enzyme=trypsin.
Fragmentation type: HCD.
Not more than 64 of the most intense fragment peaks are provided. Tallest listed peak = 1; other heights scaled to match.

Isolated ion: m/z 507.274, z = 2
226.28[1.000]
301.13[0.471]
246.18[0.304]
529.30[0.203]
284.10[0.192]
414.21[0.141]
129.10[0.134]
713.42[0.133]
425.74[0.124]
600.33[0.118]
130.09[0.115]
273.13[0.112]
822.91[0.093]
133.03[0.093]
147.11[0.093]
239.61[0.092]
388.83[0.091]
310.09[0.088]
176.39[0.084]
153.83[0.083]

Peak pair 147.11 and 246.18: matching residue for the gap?
Between the peaks lies a gap of 99.07, matching valine (V), for which the residue mass is 99.07.

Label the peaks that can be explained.
y(1) +K = 147.11, y(2) +V = 246.18, y(5) +PAD = 529.30, y(6) +A = 600.33, y(7) +L = 713.42, y(8)²⁺ +H = 425.74, b(2) +YH = 301.13, b(3) +L = 414.21, y(1)-H2O = 129.10, y(1)-NH3 = 130.09, a(2) = 273.13

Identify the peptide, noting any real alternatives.
YHLAPADVK - 99%

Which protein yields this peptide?
Uncharacterized protein (CHLRE_07g348850v5, A0A2K3DL58, Chlamydomonas reinhardtii), residues 181 to 189.

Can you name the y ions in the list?
y1, y2, y5, y6, y7 and y8.

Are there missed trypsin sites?
Count: 0.